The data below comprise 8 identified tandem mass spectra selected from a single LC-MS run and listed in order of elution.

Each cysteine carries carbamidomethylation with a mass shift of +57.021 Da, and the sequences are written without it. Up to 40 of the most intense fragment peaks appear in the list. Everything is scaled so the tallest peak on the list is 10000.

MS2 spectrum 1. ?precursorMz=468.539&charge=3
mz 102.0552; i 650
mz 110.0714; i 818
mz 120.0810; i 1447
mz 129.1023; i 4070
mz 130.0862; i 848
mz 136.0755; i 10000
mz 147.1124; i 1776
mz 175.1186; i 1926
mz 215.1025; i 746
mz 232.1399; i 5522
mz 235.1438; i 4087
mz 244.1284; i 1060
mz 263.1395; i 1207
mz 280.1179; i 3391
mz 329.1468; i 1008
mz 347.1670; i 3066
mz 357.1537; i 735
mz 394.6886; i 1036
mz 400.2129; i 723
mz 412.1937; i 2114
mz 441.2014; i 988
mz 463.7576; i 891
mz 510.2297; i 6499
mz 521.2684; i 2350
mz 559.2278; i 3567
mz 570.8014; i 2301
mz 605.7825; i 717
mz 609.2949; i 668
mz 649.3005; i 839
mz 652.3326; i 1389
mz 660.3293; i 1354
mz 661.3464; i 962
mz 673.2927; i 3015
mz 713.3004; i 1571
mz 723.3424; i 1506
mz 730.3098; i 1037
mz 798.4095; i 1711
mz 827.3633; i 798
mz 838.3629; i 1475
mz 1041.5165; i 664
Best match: EGSRM[Oxidation]PGYYDGR [99%]
Mods: oxidation on M5 | Matched intensity: 55% | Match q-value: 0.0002 | Measured neutral mass: 1402.595 Da
Matched peaks: 136.0755 [immonium Y] | 510.2297 [y(4)+] | 232.1399 [y(2)+] | 559.2278 [b(5)-H2O+] | 280.1179 [b(5)-H2O++] | 347.1670 [y(3)+] | 673.2927 [y(5)+] | 412.1937 [b(4)-H2O+] | 175.1186 [y(1)+] | 713.3004 [b(7)-H2O+] | 730.3098 [y(6)+] | 827.3633 [y(7)+] | 357.1537 [b(7)-H2O++] | 102.0552 [a(1)+]

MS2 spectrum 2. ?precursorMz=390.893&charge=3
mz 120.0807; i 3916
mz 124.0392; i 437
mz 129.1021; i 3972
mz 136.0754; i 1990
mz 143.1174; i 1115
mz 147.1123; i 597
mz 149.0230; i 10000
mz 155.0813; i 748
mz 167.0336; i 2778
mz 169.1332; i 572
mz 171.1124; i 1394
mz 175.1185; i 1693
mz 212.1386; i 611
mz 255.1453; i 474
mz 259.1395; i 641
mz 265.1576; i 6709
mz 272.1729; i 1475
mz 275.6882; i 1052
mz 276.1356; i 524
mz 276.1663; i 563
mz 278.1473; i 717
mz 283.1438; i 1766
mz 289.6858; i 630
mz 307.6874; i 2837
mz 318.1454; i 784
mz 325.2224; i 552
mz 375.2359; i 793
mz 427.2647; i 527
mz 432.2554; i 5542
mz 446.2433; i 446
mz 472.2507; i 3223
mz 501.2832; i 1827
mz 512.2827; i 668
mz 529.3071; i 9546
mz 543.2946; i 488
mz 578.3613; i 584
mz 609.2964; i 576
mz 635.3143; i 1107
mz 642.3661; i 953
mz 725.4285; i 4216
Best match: LGM[Oxidation]KPVPGVTR [99%]
Mods: oxidation on M3 | Matched intensity: 49% | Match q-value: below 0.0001 | Taxon: Marchantia polymorpha | Measured neutral mass: 1169.657 Da
Matched peaks: 529.3071 [y(5)+] | 265.1576 [y(5)++] | 432.2554 [y(4)+] | 725.4285 [y(7)+] | 175.1185 [y(1)+] | 171.1124 [b(2)+] | 143.1174 [a(2)+] | 642.3661 [b(6)+] | 375.2359 [y(3)+] | 318.1454 [b(3)+] | 155.0813 [int PG] | 512.2827 [y(5)-NH3+] | 259.1395 [y(2)-NH3+] | 578.3613 [b(6)-CH4SO+] | 276.1663 [y(2)+] | 325.2224 [int KPV] | 427.2647 [y(8)++] | 276.1356 [int M[Oxidation]K] | 543.2946 [b(5)+] | 446.2433 [b(4)+]

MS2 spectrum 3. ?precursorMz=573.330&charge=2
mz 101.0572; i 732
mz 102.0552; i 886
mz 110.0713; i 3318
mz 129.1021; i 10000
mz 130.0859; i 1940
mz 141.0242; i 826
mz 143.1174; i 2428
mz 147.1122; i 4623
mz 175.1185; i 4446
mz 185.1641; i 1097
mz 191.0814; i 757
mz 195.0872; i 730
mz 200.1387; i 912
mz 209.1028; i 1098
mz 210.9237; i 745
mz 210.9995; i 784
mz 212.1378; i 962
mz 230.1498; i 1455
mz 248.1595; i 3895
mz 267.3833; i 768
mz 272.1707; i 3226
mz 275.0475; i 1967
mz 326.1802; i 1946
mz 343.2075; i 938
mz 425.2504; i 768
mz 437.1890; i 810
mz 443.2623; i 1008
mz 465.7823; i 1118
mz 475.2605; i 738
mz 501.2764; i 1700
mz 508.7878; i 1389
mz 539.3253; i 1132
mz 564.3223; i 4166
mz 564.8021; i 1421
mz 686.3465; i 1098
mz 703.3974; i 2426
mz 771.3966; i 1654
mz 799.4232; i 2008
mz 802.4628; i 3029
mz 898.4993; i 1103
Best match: GGTKVENLVTK [99%]
Mods: none | Matched intensity: 55% | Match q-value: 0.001 | Measured neutral mass: 1144.645 Da
Matched peaks: 129.1021 [y(1)-H2O+] | 147.1122 [y(1)+] | 564.3223 [prec-H2O++] | 248.1595 [y(2)+] | 802.4628 [y(7)+] | 703.3974 [y(6)+] | 799.4232 [b(8)+] | 326.1802 [b(4)-H2O+] | 130.0859 [y(1)-NH3+] | 230.1498 [y(2)-H2O+] | 465.7823 [y(8)++] | 898.4993 [b(9)+] | 686.3465 [b(7)+] | 443.2623 [b(5)+] | 102.0552 [immonium E] | 425.2504 [b(5)-H2O+]

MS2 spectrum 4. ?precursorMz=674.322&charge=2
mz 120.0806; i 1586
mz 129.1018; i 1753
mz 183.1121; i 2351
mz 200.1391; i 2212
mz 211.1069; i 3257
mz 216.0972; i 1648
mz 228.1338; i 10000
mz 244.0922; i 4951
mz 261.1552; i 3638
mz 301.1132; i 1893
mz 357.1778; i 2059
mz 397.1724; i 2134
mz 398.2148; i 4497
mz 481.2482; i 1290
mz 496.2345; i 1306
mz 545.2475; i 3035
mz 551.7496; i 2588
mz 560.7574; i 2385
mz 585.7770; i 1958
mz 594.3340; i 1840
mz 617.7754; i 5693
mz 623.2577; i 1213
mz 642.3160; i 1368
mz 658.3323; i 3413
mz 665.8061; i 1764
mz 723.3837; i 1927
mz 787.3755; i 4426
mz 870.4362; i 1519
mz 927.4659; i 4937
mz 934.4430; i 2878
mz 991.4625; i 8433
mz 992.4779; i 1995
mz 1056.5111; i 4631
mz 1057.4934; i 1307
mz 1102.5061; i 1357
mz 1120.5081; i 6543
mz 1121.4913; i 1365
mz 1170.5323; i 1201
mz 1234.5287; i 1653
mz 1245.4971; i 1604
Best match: INEGFELM[Oxidation]HGGK [99%]
Mods: oxidation on M8 | Matched intensity: 85% | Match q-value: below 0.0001 | Measured neutral mass: 1346.629 Da
Matched peaks: 228.1338 [b(2)+] | 991.4625 [y(9)+] | 1120.5081 [y(10)+] | 617.7754 [y(11)++] | 244.0922 [int NE] | 927.4659 [y(9)-CH4SO+] | 1056.5111 [y(10)-CH4SO+] | 398.2148 [y(4)+] | 787.3755 [y(7)+] | 261.1552 [y(3)+] | 658.3323 [y(6)+] | 211.1069 [b(2)-NH3+] | 545.2475 [y(5)+] | 934.4430 [y(8)+] | 551.7496 [y(10)-H2O++] | 560.7574 [y(10)++] | 200.1391 [a(2)+] | 397.1724 [b(4)-NH3+] | 357.1778 [b(3)+] | 585.7770 [y(11)-CH4SO++] | 301.1132 [int NEG] | 594.3340 [y(6)-CH4SO+] | 665.8061 [prec-NH3++] | 129.1018 [y(1)-H2O+] | 216.0972 [int NE-CO] | 120.0806 [immonium F] | 1102.5061 [y(10)-H2O+] | 496.2345 [y(9)++] | 481.2482 [y(5)-CH4SO+]

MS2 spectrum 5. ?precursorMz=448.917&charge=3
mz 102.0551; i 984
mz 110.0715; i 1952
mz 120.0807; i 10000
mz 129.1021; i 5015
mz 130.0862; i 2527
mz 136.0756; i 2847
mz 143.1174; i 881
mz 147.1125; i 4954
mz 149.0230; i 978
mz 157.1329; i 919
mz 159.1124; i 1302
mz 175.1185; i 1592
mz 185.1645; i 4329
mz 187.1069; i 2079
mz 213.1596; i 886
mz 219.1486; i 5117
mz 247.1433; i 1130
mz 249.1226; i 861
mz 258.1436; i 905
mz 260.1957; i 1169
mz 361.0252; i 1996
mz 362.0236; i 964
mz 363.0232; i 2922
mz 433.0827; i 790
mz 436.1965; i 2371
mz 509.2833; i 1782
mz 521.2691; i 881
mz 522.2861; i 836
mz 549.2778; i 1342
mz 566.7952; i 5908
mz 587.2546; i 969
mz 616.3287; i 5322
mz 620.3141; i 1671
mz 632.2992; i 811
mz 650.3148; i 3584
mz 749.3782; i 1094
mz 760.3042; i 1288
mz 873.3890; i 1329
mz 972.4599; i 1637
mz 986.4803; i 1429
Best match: IVDTEREELLK [99%]
Mods: none | Matched intensity: 39% | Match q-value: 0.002 | Taxon: Marchantia polymorpha | Measured neutral mass: 1343.729 Da
Matched peaks: 566.7952 [y(9)++] | 616.3287 [y(10)++] | 129.1021 [y(1)-H2O+] | 147.1125 [y(1)+] | 185.1645 [a(2)+] | 130.0862 [y(1)-NH3+] | 509.2833 [y(8)++] | 972.4599 [b(8)+] | 260.1957 [y(2)+] | 102.0551 [immonium E] | 213.1596 [b(2)+]

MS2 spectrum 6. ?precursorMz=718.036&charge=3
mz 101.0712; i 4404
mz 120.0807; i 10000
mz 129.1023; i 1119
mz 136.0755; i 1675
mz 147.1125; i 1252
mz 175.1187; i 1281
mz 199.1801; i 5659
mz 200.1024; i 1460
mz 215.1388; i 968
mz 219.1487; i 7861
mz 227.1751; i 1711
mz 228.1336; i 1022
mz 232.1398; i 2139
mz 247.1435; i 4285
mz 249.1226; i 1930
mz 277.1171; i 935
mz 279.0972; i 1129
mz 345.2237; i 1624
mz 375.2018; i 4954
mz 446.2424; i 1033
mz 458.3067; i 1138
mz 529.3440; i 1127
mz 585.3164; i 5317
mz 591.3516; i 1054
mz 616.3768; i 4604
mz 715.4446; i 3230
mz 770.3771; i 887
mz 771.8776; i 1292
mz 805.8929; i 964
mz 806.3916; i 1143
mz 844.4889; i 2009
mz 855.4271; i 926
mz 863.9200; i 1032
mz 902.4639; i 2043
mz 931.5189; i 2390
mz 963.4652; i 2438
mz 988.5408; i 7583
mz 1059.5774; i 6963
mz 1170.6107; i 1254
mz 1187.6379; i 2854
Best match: LITDVAATVNHDPEIGDMLK [90%]
Mods: none | Matched intensity: 17% | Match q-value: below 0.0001 | Taxon: Marchantia polymorpha | Measured neutral mass: 2151.086 Da
Matched peaks: 199.1801 [a(2)+] | 963.4652 [y(18)++] | 902.4639 [y(8)+] | 227.1751 [b(2)+] | 147.1125 [y(1)+] | 806.3916 [y(15)++ M+1] | 129.1023 [y(1)-H2O+] | 805.8929 [y(15)++] | 855.4271 [y(16)++] | 770.3771 [y(14)++]
Likely also present: FVQAGSEVSALLGR, charge 2, m/z 717.39; its peaks: 175.1187 [y(1)+] | 232.1398 [y(2)+] | 247.1435 [b(2)+] | 345.2237 [y(3)+] | 375.2018 [b(3)+] | 446.2424 [b(4)+] | 458.3067 [y(4)+] | 529.3440 [y(5)+] | 616.3768 [y(6)+] | 715.4446 [y(7)+] | 844.4889 [y(8)+] | 931.5189 [y(9)+] | 988.5408 [y(10)+] | 1059.5774 [y(11)+] | 1187.6379 [y(12)+]

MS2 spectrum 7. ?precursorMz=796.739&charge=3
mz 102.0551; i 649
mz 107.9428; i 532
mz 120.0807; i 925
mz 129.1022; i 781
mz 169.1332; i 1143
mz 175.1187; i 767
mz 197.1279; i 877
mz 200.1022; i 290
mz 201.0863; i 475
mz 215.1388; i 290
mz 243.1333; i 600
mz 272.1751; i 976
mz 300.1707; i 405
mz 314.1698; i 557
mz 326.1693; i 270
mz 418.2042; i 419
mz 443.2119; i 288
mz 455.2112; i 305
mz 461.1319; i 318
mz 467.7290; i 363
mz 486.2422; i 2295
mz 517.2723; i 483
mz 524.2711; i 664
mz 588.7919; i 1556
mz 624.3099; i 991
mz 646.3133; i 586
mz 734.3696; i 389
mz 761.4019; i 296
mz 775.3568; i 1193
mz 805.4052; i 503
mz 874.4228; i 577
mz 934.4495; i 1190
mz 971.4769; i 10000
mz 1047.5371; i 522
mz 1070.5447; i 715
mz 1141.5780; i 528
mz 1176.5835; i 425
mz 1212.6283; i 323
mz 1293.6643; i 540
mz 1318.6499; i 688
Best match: FSKEELAEIEAAVPVEEVAGDR [99%]
Mods: none | Matched intensity: 88% | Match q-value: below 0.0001 | Taxon: Marchantia polymorpha | Measured neutral mass: 2387.195 Da
Matched peaks: 971.4769 [y(9)+] | 486.2422 [y(9)++] | 588.7919 [b(10)++] | 775.3568 [y(7)+] | 934.4495 [b(8)+] | 169.1332 [int VP-CO] | 624.3099 [b(11)++] | 120.0807 [immonium F] | 197.1279 [int VP] | 175.1187 [y(1)+] | 1070.5447 [y(10)+] | 1318.6499 [b(12)+] | 524.2711 [b(9)++] | 102.0551 [immonium E] | 243.1333 [int EL] | 646.3133 [y(6)+] | 874.4228 [y(8)+] | 314.1698 [int ELA] | 1141.5780 [y(11)+] | 1047.5371 [b(9)+] | 805.4052 [b(7)+] | 517.2723 [y(5)+] | 201.0863 [int AE] | 1176.5835 [b(10)+] | 418.2042 [y(4)+] | 734.3696 [b(6)+] | 467.7290 [b(8)++] | 1212.6283 [y(12)+] | 455.2112 [int PVEE] | 215.1388 [int EL-CO] | 443.2119 [int EELA] | 326.1693 [int PVE]

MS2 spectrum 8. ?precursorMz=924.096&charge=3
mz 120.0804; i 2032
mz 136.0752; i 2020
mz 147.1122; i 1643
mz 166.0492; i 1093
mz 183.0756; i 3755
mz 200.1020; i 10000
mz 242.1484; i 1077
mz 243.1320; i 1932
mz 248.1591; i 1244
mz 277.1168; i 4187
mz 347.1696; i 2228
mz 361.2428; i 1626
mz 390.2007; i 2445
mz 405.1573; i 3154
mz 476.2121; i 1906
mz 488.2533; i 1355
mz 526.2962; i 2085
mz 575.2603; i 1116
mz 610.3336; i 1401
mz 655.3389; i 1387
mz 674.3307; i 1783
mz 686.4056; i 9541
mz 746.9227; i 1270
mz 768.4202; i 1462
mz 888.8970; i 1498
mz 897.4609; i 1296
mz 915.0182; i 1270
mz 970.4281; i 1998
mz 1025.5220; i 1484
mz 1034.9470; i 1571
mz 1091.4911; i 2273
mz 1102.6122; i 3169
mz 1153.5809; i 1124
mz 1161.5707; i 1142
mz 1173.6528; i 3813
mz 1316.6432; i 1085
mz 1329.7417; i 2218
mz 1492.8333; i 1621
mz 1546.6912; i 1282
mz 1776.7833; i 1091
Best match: AQFEILEYTEDDYQQELEHIEK [99%]
Mods: none | Matched intensity: 58% | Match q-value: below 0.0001 | Taxon: Marchantia polymorpha | Measured neutral mass: 2769.266 Da
Matched peaks: 200.1020 [b(2)+] | 277.1168 [int FE] | 183.0756 [b(2)-NH3+] | 390.2007 [int FEI] | 1091.4911 [y(17)++] | 347.1696 [b(3)+] | 526.2962 [y(4)+] | 120.0804 [immonium F] | 136.0752 [immonium Y] | 970.4281 [y(15)++] | 243.1320 [int EI] | 476.2121 [b(4)+] | 147.1122 [y(1)+] | 1034.9470 [y(16)++] | 888.8970 [y(14)++] | 1025.5220 [y(8)+] | 768.4202 [y(6)+] | 655.3389 [y(5)+] | 897.4609 [y(7)+] | 1546.6912 [y(12)+] | 1153.5809 [y(9)+] | 1776.7833 [y(14)+] | 1316.6432 [y(10)+]

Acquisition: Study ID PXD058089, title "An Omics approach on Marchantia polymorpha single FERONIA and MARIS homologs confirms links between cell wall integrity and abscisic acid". The analysed material came from Marchantia polymorpha. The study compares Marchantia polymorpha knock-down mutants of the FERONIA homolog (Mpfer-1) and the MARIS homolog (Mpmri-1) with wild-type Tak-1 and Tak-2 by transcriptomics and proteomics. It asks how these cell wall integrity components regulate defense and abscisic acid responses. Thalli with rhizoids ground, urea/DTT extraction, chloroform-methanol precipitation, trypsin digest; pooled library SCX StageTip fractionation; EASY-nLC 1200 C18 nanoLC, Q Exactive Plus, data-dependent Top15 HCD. Experimental condition: run type: fraction series; material: thallus with rhizoids; pooled conditions: Tak-1, Tak-2, Mpfer-1, Mpmri-1; extract: strong cation exchange fractionation; fraction: SCX fraction 8. Proteolysis: trypsin. Mass spectrometer Q Exactive Plus, fragmentation HCD.